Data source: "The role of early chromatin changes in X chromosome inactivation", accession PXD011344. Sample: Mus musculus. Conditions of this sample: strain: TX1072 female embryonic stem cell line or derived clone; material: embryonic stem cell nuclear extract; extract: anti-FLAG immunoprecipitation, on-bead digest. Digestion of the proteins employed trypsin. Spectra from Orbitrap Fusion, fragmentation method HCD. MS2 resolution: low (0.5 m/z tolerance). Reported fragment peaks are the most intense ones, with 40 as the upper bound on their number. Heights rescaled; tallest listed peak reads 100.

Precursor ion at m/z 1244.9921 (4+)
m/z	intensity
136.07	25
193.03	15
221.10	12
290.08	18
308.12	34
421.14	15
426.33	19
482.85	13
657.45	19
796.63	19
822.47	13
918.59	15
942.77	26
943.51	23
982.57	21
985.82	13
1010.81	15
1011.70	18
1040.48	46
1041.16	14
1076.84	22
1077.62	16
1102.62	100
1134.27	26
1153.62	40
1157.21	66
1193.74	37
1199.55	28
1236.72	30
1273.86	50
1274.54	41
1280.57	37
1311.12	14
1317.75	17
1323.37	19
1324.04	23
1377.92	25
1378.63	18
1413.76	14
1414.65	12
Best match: GYSMYEDYENEQYGEYEGDEEEDMGKEDYDDFTKELNQYR via the M+1 peak (strong)
Modified residues: none | Calculated monoisotopic mass: 4974.9345 Da | Bond coverage: 16 of 39 | Source protein: Zinc finger CCCH domain-containing protein 4 (Zc3h4, Q6ZPZ3) | Species: Mus musculus | Observed mass: 4975.939 Da (M+1 peak) | Residues whose order the peaks leave open: G1-Y2, M4-D7, N10-E11, Q12-E15, G18-E22, M24-G25, E27-D28, Y29-D30, D31-K34, E35-R40
Marked peaks:
136.07	25	imm Y
193.03	15	a_2
221.10	12	b_2
290.08	18	b_3-H2O
308.12	34	b_3
421.14	15	b_4-H2O
426.33	19	?
482.85	13	?
657.45	19	y_10^2
796.63	19	y_12^2
822.47	13	y_6
918.59	15	y_14^2
942.77	26	y_23^3
943.51	23	?
982.57	21	y_15^2
985.82	13	y_24^3
1010.81	15	?
1011.70	18	?
1040.48	46	y_25^3
1041.16	14	?
1076.84	22	y_17^2
1077.62	16	?
1102.62	100	?
1134.27	26	y_18^2
1153.62	40	?
1157.21	66	?
1193.74	37	?
1199.55	28	y_29^3
1236.72	30	?
1273.86	50	?
1274.54	41	?
1280.57	37	y_31^3
1311.12	14	?
1317.75	17	?
1323.37	19	y_32^3
1324.04	23	?
1377.92	25	y_33^3
1378.63	18	?
1413.76	14	y_23^2
1414.65	12	?